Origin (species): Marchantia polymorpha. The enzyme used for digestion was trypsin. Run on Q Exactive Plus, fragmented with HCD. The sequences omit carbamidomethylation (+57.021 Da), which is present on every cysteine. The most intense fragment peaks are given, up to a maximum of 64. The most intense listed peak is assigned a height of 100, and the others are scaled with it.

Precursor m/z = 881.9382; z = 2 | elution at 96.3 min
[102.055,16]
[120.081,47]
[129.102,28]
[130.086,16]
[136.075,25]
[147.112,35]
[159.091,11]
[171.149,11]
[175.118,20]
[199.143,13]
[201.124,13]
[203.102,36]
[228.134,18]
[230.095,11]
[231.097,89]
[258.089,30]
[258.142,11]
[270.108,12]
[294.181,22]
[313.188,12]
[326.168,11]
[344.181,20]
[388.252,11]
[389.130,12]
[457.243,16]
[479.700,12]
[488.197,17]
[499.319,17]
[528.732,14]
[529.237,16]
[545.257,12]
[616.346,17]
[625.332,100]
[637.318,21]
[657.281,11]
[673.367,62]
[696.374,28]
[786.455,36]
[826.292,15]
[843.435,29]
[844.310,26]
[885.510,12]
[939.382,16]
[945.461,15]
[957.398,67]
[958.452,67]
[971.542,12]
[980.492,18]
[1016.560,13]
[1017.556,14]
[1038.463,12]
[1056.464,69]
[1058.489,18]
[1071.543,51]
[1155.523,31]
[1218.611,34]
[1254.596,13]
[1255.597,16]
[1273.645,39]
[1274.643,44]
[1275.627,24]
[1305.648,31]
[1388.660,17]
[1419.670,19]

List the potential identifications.
1. TELNSFLDFAPAYFK, probability 99%

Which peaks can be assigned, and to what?
102.055 [imm E]; 120.081 [imm F]; 129.102 [y(1)-H2O+]; 130.086 [y(1)-NH3+]; 136.075 [imm Y]; 147.112 [y(1)+]; 203.102 [a(2)+]; 228.134 [LN internal]; 231.097 [b(2)+]; 294.181 [y(2)+]; 326.168 [b(3)-H2O+]; 344.181 [b(3)+]; 457.243 [y(3)+]; 545.257 [b(5)+]; 625.332 [y(5)+]; 696.374 [y(6)+]; 843.435 [y(7)+]; 958.452 [y(8)+]; 1071.543 [y(9)+]; 1218.611 [y(10)+]; 1305.648 [y(11)+]; 1419.670 [y(12)+]

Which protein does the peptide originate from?
1-phosphatidylinositol-3-phosphate 5-kinase (AXG93_4324s1170, A0A176VZV8), residues 1706 to 1720 (shared; other genes: 1).

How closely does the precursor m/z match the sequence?
Error +0.3 ppm vs. calculated m/z 881.9380.

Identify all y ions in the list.
y1, y2, y3, y5, y6, y7, y8, y9, y10, y11 and y12.